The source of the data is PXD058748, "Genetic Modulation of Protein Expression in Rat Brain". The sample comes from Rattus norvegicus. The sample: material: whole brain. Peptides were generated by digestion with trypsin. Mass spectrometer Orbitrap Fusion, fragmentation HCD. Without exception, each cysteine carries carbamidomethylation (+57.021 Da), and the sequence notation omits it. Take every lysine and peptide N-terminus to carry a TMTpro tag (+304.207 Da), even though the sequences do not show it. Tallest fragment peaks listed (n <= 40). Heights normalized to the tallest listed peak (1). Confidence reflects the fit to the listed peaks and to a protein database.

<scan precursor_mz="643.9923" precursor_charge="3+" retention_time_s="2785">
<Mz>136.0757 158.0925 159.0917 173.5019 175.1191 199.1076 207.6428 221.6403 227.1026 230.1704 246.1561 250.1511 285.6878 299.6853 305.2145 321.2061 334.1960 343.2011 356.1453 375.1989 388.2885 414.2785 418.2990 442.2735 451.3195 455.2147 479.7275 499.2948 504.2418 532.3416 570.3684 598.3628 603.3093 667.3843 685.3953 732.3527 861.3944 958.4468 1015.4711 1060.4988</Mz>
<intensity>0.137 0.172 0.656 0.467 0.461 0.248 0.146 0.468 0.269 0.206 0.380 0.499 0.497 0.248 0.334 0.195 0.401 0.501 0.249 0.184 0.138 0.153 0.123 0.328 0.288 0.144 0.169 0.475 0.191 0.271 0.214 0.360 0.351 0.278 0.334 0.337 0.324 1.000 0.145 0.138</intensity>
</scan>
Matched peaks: 175.1191 -> y1, 246.1561 -> y2, 375.1989 -> y3, 504.2418 -> y4, 603.3093 -> y5, 732.3527 -> y6, 861.3944 -> y7, 958.4468 -> y8, 479.7275 -> y8++, 442.2735 -> b1, 221.6403 -> b1++, 499.2948 -> b2, 250.1511 -> b2++, 598.3628 -> b3, 299.6853 -> b3++, 685.3953 -> b4, 343.2011 -> b4++, 158.0925 -> y1-NH3, 667.3843 -> b4-H2O, 334.1960 -> b4-H2O++, 414.2785 -> a1, 570.3684 -> a3, 199.1076 -> internal TP, 227.1026 -> internal PE, 356.1453 -> internal PEE, 455.2147 -> internal PEEV, 159.0917 -> imm W, 305.2145 -> intact tag
Suggested sequence: HGVSWTPEEVEEAR
Estimated probability: 0.99
Formula: C78[13C]7H129N21[15N]2O28 | Intensity explained: 78% | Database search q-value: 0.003 | Precursor neutral mass: 1928.955 Da